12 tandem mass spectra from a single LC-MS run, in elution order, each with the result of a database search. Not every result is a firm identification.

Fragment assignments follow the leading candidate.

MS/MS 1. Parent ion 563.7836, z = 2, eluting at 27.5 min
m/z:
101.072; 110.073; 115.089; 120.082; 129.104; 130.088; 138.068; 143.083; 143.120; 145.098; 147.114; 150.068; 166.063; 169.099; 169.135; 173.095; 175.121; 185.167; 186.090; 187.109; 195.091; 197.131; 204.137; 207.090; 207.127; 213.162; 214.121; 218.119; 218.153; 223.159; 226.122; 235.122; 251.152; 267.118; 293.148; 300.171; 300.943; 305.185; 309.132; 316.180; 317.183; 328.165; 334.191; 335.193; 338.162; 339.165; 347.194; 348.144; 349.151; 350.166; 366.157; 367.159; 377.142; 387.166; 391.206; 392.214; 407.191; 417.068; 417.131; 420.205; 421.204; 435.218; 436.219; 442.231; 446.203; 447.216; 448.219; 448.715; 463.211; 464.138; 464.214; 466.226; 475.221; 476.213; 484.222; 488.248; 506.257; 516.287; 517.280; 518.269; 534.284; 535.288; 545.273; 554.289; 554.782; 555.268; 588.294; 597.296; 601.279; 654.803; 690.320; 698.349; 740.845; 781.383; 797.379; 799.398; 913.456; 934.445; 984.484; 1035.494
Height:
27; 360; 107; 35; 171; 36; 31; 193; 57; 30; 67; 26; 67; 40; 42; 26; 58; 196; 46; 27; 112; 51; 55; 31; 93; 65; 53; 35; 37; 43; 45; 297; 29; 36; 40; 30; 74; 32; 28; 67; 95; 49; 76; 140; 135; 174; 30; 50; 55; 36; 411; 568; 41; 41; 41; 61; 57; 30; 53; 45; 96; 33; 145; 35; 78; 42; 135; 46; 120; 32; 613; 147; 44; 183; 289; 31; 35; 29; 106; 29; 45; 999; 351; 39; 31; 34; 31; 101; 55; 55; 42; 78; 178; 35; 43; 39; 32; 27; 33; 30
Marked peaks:
  387.166 y4+
  484.222 y5+
  597.296 y6+
  698.349 y7+
  799.398 y8+
  913.456 y9+
  984.484 y10+
  143.083 b2+
  214.121 b3+
  328.165 b4+
  781.383 y8-H2O+
  391.206 y8-H2O++
  448.219 y9-H2O++
  448.715 y9-NH3++
  115.089 a2+
  300.171 a4+
  554.782 precursor-H2O++
  555.268 precursor-NH3++
  110.073 imm(H)
Proposed peptide: AAANTTLPHSSG
Conf.: probable, 90%
Elemental formula: C46H75N15O18
Calculated mass: 1125.5415 Da
Observed mass: 1125.553 Da

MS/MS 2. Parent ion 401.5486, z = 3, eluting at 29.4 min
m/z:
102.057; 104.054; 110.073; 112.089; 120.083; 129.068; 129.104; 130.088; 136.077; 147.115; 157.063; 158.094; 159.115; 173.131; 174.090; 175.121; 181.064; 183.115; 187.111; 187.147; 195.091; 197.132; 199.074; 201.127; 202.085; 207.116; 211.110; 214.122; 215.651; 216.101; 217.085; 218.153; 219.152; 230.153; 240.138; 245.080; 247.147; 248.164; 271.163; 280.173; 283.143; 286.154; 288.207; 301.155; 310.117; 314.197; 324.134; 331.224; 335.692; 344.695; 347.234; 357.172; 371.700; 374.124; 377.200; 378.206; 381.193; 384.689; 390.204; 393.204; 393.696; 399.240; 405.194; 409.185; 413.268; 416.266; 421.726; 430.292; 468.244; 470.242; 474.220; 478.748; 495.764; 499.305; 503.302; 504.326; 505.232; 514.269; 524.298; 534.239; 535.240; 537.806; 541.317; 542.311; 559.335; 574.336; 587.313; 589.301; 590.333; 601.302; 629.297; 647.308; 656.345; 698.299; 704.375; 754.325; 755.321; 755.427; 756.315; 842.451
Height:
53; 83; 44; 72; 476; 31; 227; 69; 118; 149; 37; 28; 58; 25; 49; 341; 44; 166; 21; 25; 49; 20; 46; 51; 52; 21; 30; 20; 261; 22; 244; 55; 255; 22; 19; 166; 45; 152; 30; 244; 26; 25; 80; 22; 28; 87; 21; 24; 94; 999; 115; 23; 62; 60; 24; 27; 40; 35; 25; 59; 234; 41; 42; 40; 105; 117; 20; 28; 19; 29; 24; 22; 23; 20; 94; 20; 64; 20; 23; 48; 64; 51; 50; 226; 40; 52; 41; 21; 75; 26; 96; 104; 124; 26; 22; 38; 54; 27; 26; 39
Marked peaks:
  147.115 y1+
  248.164 y2+
  347.234 y3+
  541.317 y5+
  271.163 y5++
  656.345 y6+
  378.206 y7++
  842.451 y8+
  421.726 y8++
  478.748 y9++
  247.147 b2+
  129.104 y1-H2O+
  130.088 y1-NH3+
  230.153 y2-H2O+
  470.242 y9-NH3++
  219.152 a2+
  283.143 int VNS-H2O
  301.155 int VNS
  310.117 int N(+0.98)GH
  409.185 int VN(+0.98)GH
  110.073 imm(H)
  120.083 imm(F)
Proposed peptide: FVNSVN(+0.98)GHVTK
Conf.: confident, 98%
Elemental formula: C53H83N15O17
Calculated mass: 1201.6091 Da
Observed mass: 1201.624 Da

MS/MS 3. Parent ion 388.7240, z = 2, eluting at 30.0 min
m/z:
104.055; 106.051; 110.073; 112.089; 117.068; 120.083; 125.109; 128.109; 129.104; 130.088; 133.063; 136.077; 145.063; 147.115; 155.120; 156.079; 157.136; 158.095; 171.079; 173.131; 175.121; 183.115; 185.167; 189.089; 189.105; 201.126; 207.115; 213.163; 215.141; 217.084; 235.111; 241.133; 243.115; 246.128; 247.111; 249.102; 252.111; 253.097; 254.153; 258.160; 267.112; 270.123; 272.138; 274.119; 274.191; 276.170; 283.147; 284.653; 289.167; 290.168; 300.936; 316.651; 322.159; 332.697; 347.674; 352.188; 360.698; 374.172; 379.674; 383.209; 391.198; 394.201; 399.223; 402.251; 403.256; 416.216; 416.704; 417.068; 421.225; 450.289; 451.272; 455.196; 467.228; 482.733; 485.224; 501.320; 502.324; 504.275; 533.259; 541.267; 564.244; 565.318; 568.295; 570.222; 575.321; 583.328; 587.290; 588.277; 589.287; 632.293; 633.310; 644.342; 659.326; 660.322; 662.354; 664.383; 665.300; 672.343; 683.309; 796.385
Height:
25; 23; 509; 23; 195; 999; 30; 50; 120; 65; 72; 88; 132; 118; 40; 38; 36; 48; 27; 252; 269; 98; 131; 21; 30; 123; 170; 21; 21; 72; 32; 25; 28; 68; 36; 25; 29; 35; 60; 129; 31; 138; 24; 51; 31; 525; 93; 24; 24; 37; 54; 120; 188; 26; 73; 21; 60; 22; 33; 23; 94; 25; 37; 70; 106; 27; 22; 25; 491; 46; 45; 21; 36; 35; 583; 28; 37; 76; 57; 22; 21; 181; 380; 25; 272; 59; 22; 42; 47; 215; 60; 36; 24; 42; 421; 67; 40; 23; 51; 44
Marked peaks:
  175.121 y1+
  276.170 y2+
  391.198 y3+
  575.321 y5+
  662.354 y6+
  201.126 b2+
  158.095 y1-NH3+
  258.160 y2-H2O+
  374.172 y3-NH3+
  644.342 y6-H2O+
  183.115 b2-H2O+
  254.153 b3-H2O+
  173.131 a2+
  112.089 imm(R-NH3)
Proposed peptide: LSAIDTR as its M+1 isotope
Conf.: confident, 99%
Elemental formula: C32H58N10O12
Calculated mass: 774.4236 Da
Observed mass: 775.433 Da (M+1 peak)

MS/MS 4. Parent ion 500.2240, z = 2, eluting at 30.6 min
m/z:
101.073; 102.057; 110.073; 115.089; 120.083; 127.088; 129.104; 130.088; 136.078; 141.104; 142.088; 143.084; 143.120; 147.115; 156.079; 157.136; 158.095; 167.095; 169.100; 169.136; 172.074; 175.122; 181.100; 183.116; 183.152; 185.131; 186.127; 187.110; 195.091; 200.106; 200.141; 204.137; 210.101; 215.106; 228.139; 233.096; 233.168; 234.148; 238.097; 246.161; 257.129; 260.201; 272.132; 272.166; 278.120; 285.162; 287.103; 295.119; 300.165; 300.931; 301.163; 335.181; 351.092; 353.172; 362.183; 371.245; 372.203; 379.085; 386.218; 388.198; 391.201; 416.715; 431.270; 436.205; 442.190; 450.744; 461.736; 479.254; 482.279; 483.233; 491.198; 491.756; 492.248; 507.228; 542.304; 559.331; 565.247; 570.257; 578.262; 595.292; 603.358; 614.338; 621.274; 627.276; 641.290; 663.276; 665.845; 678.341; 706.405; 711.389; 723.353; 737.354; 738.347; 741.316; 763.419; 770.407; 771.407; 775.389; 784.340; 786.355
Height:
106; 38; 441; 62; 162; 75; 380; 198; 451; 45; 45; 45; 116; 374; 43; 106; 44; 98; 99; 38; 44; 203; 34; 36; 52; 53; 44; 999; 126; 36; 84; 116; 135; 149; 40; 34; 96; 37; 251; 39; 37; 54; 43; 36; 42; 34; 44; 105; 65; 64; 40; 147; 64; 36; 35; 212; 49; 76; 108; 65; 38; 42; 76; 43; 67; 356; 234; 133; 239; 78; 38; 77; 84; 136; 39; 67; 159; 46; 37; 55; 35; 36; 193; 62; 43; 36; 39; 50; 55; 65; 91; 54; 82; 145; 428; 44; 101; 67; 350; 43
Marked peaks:
  147.115 y1+
  204.137 y2+
  335.181 y3+
  507.228 y5+
  621.274 y6+
  784.340 y7+
  215.106 b2+
  129.104 y1-H2O+
  130.088 y1-NH3+
  186.127 y2-H2O+
  187.110 a2+
  287.103 int NGD
  136.078 imm(Y)
Proposed peptide: DVYNGDMGK as its M+1 isotope
Conf.: confident, 99%
Elemental formula: C41H63N11O16S
Calculated mass: 997.4175 Da
Observed mass: 998.433 Da (M+1 peak)

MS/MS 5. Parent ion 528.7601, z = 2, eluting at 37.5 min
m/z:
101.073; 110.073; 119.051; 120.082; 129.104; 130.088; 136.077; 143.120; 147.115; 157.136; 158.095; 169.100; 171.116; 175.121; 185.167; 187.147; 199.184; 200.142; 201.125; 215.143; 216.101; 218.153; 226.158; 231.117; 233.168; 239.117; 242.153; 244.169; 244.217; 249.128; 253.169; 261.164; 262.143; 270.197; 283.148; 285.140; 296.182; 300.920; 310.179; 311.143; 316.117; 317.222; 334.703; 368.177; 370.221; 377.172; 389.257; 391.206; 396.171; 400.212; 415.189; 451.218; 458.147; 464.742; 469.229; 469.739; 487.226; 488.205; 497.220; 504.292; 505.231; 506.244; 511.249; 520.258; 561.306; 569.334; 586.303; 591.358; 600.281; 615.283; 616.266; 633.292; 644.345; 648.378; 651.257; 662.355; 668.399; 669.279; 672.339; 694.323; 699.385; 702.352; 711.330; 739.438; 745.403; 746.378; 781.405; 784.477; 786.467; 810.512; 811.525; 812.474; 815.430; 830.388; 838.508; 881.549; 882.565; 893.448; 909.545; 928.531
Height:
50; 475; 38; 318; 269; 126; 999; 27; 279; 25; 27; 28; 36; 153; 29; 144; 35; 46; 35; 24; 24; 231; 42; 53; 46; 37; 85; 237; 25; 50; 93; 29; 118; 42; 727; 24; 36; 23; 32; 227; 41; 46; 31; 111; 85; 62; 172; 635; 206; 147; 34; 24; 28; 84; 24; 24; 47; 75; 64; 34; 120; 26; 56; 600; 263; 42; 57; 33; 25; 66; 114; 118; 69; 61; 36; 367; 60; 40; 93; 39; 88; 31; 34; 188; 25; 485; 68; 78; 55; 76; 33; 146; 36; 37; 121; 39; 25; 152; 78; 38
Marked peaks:
  147.115 y1+
  262.143 y2+
  377.172 y3+
  505.231 y4+
  633.292 y5+
  746.378 y6+
  893.448 y7+
  311.143 b2+
  129.104 y1-H2O+
  130.088 y1-NH3+
  487.226 y4-H2O+
  488.205 y4-NH3+
  615.283 y5-H2O+
  616.266 y5-NH3+
  283.148 a2+
  101.073 imm(Q)
  120.082 imm(F)
  136.077 imm(Y)
Proposed peptide: YFLQQN(+0.98)DK
Conf.: confident, 98%
Elemental formula: C48H69N11O16
Calculated mass: 1055.4924 Da
Observed mass: 1055.506 Da

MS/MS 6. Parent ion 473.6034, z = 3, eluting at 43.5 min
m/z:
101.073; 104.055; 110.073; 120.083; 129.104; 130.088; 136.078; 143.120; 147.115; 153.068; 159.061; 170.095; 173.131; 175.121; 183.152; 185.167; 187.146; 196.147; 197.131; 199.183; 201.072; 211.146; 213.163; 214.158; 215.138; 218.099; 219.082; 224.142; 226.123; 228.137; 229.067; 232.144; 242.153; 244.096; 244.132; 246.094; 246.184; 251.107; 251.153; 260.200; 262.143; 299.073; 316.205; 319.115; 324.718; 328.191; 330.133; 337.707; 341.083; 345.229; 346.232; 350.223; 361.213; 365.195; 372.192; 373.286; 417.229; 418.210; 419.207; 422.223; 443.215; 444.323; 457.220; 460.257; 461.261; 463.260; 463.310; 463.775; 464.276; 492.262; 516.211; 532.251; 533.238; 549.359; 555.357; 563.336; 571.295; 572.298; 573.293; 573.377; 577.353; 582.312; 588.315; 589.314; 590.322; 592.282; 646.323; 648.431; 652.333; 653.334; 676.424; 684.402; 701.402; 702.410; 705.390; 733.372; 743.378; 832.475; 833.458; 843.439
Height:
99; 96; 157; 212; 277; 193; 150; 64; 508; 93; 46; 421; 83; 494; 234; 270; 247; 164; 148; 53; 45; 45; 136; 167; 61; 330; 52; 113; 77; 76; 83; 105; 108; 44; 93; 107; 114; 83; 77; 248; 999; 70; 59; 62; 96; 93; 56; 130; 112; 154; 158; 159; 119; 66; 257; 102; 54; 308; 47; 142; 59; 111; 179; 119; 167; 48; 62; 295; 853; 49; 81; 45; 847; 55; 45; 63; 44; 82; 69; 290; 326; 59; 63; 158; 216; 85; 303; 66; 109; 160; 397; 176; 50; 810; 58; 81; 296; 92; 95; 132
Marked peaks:
  175.121 y1+
  418.210 y3+
  533.238 y4+
  646.323 y5+
  743.378 y6+
  372.192 y6++
  213.163 b2+
  350.223 b3+
  463.310 b4+
  577.353 b5+
  676.424 b6+
  516.211 y4-NH3+
  185.167 a2+
  549.359 a5+
  648.431 a6+
  365.195 int HLN
  110.073 imm(H)
Proposed peptide: IVHLNVPIN(+0.98)NER
Conf.: confident, 98%
Elemental formula: C62H103N19O19
Calculated mass: 1417.7678 Da
Observed mass: 1417.788 Da

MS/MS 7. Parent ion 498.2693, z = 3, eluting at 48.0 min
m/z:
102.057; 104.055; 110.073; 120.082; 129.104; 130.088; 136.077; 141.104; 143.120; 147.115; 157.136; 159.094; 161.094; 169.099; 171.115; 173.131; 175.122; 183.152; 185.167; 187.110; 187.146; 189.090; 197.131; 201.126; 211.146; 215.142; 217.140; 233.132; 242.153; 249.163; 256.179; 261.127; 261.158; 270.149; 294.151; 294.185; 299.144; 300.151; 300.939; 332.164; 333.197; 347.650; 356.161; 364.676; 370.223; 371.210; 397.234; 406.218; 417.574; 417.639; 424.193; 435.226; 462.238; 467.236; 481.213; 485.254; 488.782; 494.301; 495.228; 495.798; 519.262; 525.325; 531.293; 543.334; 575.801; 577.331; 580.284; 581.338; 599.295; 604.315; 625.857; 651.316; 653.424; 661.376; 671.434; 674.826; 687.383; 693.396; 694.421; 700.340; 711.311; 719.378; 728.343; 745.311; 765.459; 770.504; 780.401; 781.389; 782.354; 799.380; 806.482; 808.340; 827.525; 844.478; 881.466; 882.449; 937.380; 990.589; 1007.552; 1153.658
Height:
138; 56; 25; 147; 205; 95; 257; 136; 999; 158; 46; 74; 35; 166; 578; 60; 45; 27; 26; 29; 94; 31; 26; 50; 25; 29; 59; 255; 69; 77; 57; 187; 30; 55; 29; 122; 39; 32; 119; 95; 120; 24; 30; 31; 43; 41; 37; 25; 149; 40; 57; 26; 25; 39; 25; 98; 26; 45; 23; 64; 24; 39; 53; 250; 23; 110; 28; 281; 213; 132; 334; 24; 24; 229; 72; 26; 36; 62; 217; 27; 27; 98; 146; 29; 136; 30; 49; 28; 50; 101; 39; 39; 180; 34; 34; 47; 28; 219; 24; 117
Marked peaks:
  147.115 y1+
  294.185 y2+
  494.301 y4+
  581.338 y5+
  694.421 y6+
  765.459 y7+
  256.179 b2+
  370.223 b3+
  485.254 b4+
  599.295 b5+
  300.151 b5++
  728.343 b6+
  364.676 b6++
  799.380 b7+
  129.104 y1-H2O+
  130.088 y1-NH3+
  467.236 b4-H2O+
  711.311 b6-NH3+
  356.161 b6-NH3++
  782.354 b7-NH3+
  435.226 int SSLF
  102.057 imm(E)
  120.082 imm(F)
Proposed peptide: RVNN(+0.98)NEAISSLFK
Conf.: possible, 50%
Runners-up: RVN(+0.98)NNEAISSLFK (possible, 40%)
These differ only in where the modification sits.
Observed mass: 1491.786 Da

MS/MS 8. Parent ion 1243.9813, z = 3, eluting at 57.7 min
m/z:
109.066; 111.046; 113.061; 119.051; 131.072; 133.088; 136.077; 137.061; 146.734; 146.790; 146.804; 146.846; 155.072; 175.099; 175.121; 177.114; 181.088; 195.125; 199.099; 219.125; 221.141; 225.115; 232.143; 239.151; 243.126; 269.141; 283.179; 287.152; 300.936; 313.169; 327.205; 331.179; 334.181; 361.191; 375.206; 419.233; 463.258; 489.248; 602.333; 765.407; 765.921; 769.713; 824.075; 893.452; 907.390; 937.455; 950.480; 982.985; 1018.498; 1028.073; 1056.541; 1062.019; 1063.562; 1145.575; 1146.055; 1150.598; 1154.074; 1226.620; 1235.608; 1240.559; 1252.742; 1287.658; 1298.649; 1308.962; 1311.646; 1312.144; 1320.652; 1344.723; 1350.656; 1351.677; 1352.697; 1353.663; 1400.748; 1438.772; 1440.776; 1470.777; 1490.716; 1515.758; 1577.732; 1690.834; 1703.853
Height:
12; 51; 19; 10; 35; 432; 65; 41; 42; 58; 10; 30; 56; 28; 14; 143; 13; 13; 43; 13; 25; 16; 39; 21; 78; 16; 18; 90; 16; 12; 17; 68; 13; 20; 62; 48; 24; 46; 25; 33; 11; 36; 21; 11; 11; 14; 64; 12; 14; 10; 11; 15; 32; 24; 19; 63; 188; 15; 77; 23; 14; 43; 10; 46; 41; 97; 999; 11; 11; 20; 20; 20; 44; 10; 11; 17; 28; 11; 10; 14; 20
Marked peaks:
  1352.697 y23++
  334.181 b3+
  937.455 b9+
  1240.559 b12+
  1353.663 b13+
  1490.716 b14+
  1577.732 b15+
  1690.834 b16+
  1311.646 b24++
  136.077 imm(Y)
  1312.144 b24++ iso1
Proposed peptide: GIYPSSANFSTDLHSLGQYIQEGRRDLFETVVK as its M+2 isotope
Conf.: likely, 70%
Observed mass: 3728.922 Da (M+2 peak)

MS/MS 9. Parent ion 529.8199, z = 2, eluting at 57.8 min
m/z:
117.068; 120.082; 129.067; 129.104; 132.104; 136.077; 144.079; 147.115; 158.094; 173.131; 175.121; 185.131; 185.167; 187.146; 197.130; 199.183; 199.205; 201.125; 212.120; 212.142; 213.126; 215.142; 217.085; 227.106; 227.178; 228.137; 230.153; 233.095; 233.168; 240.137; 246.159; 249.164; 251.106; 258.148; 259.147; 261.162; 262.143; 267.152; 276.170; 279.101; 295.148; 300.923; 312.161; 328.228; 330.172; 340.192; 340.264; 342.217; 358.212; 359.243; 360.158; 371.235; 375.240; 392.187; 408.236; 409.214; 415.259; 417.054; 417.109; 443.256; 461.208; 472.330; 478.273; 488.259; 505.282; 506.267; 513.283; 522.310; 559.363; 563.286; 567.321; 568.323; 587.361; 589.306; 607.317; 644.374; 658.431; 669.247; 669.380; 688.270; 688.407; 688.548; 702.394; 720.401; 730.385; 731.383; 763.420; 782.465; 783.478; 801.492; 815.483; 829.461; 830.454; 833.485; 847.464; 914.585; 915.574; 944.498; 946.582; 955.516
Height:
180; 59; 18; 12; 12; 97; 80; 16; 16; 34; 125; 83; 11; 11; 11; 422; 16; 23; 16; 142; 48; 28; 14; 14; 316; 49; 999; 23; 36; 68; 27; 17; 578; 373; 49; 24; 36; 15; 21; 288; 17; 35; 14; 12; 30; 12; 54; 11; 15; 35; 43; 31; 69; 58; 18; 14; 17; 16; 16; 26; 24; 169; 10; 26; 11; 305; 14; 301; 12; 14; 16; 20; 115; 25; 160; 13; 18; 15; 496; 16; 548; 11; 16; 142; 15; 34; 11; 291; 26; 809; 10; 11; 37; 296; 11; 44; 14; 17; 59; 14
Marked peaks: none
Proposed peptide: unknown
Observed mass: 1057.625 Da

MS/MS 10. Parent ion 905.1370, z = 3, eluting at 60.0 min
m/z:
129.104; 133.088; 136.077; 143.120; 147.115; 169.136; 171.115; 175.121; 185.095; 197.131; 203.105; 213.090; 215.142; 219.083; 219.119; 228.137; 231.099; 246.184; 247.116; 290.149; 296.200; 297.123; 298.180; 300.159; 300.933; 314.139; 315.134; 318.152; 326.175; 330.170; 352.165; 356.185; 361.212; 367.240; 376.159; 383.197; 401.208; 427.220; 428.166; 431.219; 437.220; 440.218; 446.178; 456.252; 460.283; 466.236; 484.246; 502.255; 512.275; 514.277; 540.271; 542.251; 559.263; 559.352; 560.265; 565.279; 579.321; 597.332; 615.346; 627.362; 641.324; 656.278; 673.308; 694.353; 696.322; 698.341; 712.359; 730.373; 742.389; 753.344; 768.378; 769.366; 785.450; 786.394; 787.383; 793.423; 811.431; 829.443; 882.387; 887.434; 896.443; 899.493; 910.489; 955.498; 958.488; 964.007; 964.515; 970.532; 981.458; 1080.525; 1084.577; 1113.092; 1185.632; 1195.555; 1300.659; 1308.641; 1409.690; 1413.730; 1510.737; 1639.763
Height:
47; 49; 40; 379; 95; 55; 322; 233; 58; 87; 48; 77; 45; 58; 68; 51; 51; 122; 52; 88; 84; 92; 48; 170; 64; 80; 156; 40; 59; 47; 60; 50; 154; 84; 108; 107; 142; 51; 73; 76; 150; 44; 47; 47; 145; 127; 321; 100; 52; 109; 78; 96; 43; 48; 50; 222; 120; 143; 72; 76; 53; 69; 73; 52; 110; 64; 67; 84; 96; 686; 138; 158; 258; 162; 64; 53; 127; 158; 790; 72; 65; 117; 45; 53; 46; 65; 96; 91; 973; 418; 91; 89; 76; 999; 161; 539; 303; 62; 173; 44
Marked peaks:
  147.115 y1+
  246.184 y2+
  361.212 y3+
  460.283 y4+
  559.352 y5+
  785.450 y7+
  899.493 y8+
  970.532 y9+
  1084.577 y10+
  1185.632 y11+
  1300.659 y12+
  1413.730 y13+
  964.007 y18++
  315.134 b3+
  446.178 b4+
  559.263 b5+
  673.308 b6+
  786.394 b7+
  129.104 y1-H2O+
  955.498 y18-NH3++
  297.123 b3-H2O+
  428.166 b4-H2O+
  656.278 b6-NH3+
  768.378 b7-H2O+
  769.366 b7-NH3+
  964.515 b9-H2O+
  1510.737 b14-NH3+
  560.265 b5+ iso1
Proposed peptide: EANMLNIPVVAM(+15.99)IDTNANPEVVDVK as its M+1 isotope
Conf.: confident, 99%
Elemental formula: C116H194N30O40S2
Calculated mass: 2711.3510 Da
Observed mass: 2712.389 Da (M+1 peak)

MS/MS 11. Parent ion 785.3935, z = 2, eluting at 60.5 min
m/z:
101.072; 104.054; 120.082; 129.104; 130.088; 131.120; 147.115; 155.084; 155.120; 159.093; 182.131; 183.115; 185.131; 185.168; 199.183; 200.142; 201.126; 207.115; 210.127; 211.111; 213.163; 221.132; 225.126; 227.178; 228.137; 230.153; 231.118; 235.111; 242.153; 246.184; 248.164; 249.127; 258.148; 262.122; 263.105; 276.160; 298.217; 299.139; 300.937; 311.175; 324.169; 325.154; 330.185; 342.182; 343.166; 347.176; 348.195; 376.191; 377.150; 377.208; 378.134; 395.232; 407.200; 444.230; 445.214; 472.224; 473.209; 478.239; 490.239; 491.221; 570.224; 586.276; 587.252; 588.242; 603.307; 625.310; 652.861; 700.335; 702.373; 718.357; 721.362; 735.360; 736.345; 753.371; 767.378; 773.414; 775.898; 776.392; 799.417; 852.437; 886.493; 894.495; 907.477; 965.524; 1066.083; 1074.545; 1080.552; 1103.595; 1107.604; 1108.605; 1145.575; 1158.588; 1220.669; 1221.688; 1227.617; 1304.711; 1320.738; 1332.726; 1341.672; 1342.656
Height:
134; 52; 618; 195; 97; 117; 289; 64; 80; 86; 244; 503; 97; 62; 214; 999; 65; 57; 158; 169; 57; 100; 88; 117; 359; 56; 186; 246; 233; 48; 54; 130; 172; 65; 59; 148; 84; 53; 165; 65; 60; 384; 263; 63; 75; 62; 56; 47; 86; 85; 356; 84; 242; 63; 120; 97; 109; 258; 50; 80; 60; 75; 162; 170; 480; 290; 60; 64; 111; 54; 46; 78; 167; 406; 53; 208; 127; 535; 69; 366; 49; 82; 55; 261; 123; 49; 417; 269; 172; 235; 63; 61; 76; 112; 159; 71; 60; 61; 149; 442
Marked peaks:
  147.115 y1+
  276.160 y2+
  407.200 y3+
  478.239 y4+
  625.310 y5+
  753.371 y6+
  852.437 y7+
  965.524 y8+
  1080.552 y9+
  1227.617 y10+
  1342.656 y11+
  721.362 y12++
  228.137 b2+
  343.166 b3+
  490.239 b4+
  718.357 b6+
  129.104 y1-H2O+
  130.088 y1-NH3+
  258.148 y2-H2O+
  735.360 y6-H2O+
  736.345 y6-NH3+
  210.127 b2-H2O+
  211.111 b2-NH3+
  325.154 b3-H2O+
  472.224 b4-H2O+
  473.209 b4-NH3+
  587.252 b5-H2O+
  588.242 b5-NH3+
  700.335 b6-H2O+
  799.417 b7-H2O+
  1074.545 b9-H2O+
  1145.575 b10-H2O+
  101.072 a1+
  200.142 a2+
  776.392 precursor-H2O++
  185.168 int LV-CO
  213.163 int LV
  235.111 int N(+0.98)F-CO
  263.105 int N(+0.98)F
  347.176 int QFA
  376.191 int FDL
  378.134 int N(+0.98)FD
  491.221 int N(+0.98)FDL
  104.054 imm(M)
  120.082 imm(F)
Proposed peptide: QVN(+0.98)FDLVQFAMEK
Conf.: probable, 95%
Elemental formula: C71H108N16O22S
Calculated mass: 1568.7545 Da
Observed mass: 1568.772 Da

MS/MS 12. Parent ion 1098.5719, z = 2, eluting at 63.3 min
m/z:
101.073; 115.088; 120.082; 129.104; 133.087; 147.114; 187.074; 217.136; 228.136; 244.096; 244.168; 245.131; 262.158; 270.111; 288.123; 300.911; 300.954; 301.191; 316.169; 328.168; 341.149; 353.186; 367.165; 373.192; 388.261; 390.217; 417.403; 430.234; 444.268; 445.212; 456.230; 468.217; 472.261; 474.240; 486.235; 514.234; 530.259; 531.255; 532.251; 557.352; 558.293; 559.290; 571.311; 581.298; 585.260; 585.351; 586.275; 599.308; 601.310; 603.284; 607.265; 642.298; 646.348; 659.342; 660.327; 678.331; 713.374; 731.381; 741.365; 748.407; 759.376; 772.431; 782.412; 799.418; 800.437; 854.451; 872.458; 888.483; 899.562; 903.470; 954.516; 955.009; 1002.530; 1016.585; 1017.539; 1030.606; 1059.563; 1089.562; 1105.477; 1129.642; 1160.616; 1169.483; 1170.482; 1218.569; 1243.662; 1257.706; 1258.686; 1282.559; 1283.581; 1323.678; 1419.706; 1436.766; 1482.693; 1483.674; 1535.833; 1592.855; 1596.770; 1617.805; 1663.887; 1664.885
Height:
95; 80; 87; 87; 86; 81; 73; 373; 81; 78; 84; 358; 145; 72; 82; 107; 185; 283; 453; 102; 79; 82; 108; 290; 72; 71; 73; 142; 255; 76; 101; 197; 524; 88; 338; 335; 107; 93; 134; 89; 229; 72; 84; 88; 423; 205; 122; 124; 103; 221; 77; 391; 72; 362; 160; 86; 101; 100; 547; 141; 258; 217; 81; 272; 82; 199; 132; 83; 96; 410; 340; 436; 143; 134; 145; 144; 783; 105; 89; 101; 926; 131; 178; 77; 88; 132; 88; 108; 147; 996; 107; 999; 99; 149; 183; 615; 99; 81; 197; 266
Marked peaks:
  147.114 y1+
  244.168 y2+
  301.191 y3+
  430.234 y4+
  558.293 y5+
  659.342 y6+
  772.431 y7+
  903.470 y8+
  1059.563 y10+
  1160.616 y11+
  1323.678 y12+
  1436.766 y13+
  1535.833 y14+
  1592.855 y15+
  1663.887 y16+
  954.516 y18++
  187.074 b2+
  288.123 b3+
  532.251 b5+
  603.284 b6+
  759.376 b8+
  872.458 b9+
  129.104 y1-H2O+
  270.111 b3-H2O+
  367.165 b4-H2O+
  514.234 b5-H2O+
  642.298 b7-H2O+
  741.365 b8-H2O+
  854.451 b9-H2O+
  731.381 a8+
  1089.562 precursor-NH3++
  217.136 int PF-CO
  228.136 int AGV
  245.131 int PF
  316.169 int PFA
  373.192 int PFAG
  472.261 int PFAGV
  585.351 int PFAGVL
  101.073 imm(Q)
  120.082 imm(F)
  1664.885 y16+ iso1
Proposed peptide: EGTPFAGVLYTGVMLTQEGPK as its M+1 isotope
Conf.: confident, 99%
Elemental formula: C99H155N23O31S
Calculated mass: 2194.0980 Da
Taxon: Leuconostoc gasicomitatum
Observed mass: 2195.129 Da (M+1 peak)

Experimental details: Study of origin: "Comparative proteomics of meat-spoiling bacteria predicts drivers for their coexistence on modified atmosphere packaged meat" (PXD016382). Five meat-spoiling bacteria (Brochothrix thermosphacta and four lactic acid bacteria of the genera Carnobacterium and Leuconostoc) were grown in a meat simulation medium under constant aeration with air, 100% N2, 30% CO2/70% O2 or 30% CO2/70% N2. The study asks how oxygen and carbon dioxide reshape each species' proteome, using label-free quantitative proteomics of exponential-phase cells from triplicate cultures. Recorded for this sample: material: bacterial cells; medium: meat simulation medium; time: exponential growth phase. Protease used: trypsin. MS/MS on Q Exactive HF-X, fragmentation by HCD.